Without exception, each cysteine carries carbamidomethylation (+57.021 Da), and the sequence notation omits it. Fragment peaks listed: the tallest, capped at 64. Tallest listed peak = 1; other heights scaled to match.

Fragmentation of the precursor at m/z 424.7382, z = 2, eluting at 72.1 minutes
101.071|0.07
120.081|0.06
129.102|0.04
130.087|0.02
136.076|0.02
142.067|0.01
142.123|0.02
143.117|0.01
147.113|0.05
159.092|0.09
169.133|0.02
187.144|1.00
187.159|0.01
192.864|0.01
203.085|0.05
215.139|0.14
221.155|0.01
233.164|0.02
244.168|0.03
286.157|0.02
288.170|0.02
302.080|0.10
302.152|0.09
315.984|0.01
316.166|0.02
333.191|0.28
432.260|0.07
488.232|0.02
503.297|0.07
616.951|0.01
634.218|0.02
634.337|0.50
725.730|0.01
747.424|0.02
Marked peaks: y1 +K = 147.113, y2 +W = 333.191, y3 +V = 432.260, y4 +A = 503.297, y5 +M = 634.337, y6 +I = 747.424, b2 +TI = 215.139, y1-H2O = 129.102, y1-NH3 = 130.087, y2-NH3 = 316.166, a2 = 187.144, internal MA = 203.085, internal VW = 286.157, internal MAV = 302.152, internal MAVW = 488.232, imm(W) = 159.092
Assignment: TIMAVWK
Certainty: very strong
Alternative assignments: -
PTMs: none
Calculated mass: 847.4626 Da
Mass error: -0.9 ppm
Backbone bonds with an ion: 6 of 6
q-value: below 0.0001

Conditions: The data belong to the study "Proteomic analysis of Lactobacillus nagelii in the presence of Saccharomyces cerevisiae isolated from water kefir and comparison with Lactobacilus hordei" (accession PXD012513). Experimental condition: organism: Liquorilactobacillus hordei; strain: TMW 1.1822; material: whole culture cells; treatment: none (single culture); time: 10 hour; medium: water kefir medium. Digestion: trypsin. Fragmentation was carried out by HCD, with Q Exactive HF as the instrument.